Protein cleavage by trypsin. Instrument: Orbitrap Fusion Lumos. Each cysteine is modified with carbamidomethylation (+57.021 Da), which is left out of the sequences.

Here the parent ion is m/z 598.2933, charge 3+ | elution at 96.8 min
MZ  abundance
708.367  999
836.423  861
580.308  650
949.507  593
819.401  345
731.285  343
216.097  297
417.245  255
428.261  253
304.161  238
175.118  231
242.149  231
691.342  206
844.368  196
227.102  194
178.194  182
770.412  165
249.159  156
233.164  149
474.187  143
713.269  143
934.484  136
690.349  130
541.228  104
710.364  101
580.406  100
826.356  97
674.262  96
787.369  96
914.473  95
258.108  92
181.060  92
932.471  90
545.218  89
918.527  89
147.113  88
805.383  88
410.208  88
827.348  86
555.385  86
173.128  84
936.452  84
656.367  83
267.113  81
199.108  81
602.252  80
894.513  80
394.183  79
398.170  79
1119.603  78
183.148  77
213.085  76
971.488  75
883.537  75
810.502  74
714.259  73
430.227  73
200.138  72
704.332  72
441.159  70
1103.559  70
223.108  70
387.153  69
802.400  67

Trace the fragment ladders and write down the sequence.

Given a precursor m/z of 598.2933 and a charge of 3+, the neutral mass equals 1791.858 Da.

The y-ion series, read from the C-terminus, with a start of 19.018 (water plus a proton):
y1 175.118: +156.100 = R
y2 304.161: +129.043 = E
y3 417.245: +113.084 = L/I
y4 580.308: +163.063 = Y
y5 708.367: +128.059 = Q
y6 836.423: +128.056 = Q
y7 949.507: +113.084 = L/I
y9 1119.603: +170.096 = a gap consistent with A + V, or G + L/I
Interval from the last y ion to the full peptide (MH+): 673.26 = a gap, not read here

Reading the b ions from the N-terminus, with a proton (1.007) as the start:
b2 216.097: +215.090 = a gap consistent with N + T, or Q + S
b4 474.187: +258.090 = possibly E + E
b5 545.218: +71.031 = A
b6 674.262: +129.044 = E
b7 731.285: +57.023 = G
b8 844.368: +113.083 = L/I

These singly charged ions give only part of the sequence: (215.090 Da)(258.090 Da)AEGLLQQYLER. L is written for L/I.

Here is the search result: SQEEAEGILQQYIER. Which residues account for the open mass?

The gap of 215.090 is SQ, calculated 215.091.
The gap of 258.090 is EE, calculated 258.085.
Whole peptide: calculated 1791.864 Da, measured 1791.858.

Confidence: near certain, 99%
Explained peaks: 175.118 (y1), 304.161 (y2), 417.245 (y3), 580.308 (y4), 708.367 (y5), 836.423 (y6), 949.507 (y7), 1119.603 (y9), 216.097 (b2), 474.187 (b4), 545.218 (b5), 674.262 (b6), 731.285 (b7), 844.368 (b8), 690.349 (y5-H2O), 691.342 (y5-NH3), 819.401 (y6-NH3), 713.269 (b7-H2O), 714.259 (b7-NH3), 826.356 (b8-H2O), 827.348 (b8-NH3), 242.149 (LQ internal), 258.108 (QE internal), 387.153 (QEE internal)